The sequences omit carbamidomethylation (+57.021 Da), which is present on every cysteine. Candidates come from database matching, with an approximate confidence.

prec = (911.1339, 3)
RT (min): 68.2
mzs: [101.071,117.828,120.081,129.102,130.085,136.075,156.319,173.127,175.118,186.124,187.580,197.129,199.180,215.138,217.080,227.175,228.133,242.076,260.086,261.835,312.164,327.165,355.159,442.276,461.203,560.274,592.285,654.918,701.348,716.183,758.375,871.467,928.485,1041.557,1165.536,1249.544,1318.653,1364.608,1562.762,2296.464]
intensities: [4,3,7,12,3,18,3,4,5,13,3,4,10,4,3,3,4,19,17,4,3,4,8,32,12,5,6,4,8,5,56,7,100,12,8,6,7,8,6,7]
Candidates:
1) N(+0.98)GSITASSGKPFTDVVQIGIGGSDLGPR, probability 0.85
2) something unlisted, probability 0.15
Mods: deamidation on N1 | Chemical formula: C117H191N33O42 | Theoretical neutral mass: 2730.3824 Da | Bond coverage: 10 of 27 | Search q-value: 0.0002 | Source protein: Glucose-6-phosphate isomerase (pgi, A0AA87TEM5)
Explained peaks:
101.07,imm. Q
120.08,imm. F
175.12,y1
186.12,internal-GK
197.13,internal-IT-H2O
215.14,internal-IT
217.08,internal-TD
228.13,internal-VQ
242.08,b3-H2O
260.09,b3
312.16,y3-NH3
355.16,b4-H2O
442.28,y4
461.20,internal-PFTD
701.35,y7
758.38,y8
871.47,y9
928.49,y10
1041.56,y11
1364.61,b14
1562.76,b16

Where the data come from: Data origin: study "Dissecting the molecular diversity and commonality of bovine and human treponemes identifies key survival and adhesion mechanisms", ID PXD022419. Experimental condition: material: cell pellet. The peptides come from proteins digested with trypsin. Instrument for these spectra: Q Exactive.